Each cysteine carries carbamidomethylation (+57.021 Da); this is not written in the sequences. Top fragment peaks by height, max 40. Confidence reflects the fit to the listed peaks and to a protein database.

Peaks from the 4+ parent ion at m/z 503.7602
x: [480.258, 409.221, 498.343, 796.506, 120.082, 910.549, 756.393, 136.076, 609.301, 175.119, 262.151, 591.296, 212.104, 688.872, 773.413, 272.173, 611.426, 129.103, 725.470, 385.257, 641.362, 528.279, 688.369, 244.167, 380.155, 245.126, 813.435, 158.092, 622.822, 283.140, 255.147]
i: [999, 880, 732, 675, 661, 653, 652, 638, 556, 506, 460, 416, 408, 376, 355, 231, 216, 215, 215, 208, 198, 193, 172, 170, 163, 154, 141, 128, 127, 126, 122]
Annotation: y1 +R 175.119 | y2 +S 262.151 | y3 +F 409.221 | y4 +A 480.258 | y5 +E 609.301 | b4 528.279 | b5 +I 641.362 | b6 +D 756.393 | y1-NH3 158.092 | y2-NH3 245.126 | y5-H2O 591.296 | immonium F 120.082 | immonium Y 136.076
Interpretation: LREEIDKYEGGLEAFSR
Est. probability: 0.99
Modifications: none
Formula: C88H138N24O30
Calculated mass: 2011.0011 Da
Explained intensity: 55%
Backbone bonds with an ion: 8 of 16

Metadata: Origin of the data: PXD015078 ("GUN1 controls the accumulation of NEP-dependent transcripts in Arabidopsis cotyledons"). The sample was taken from Arabidopsis thaliana. The sample: strain: Col-0; genotype: wild type; material: seedlings (cotyledons); treatment: none (no lincomycin); time: 6 days after sowing; extract: soluble protein fraction. Proteins were proteolysed with trypsin. The mass spectrometer was Q Exactive.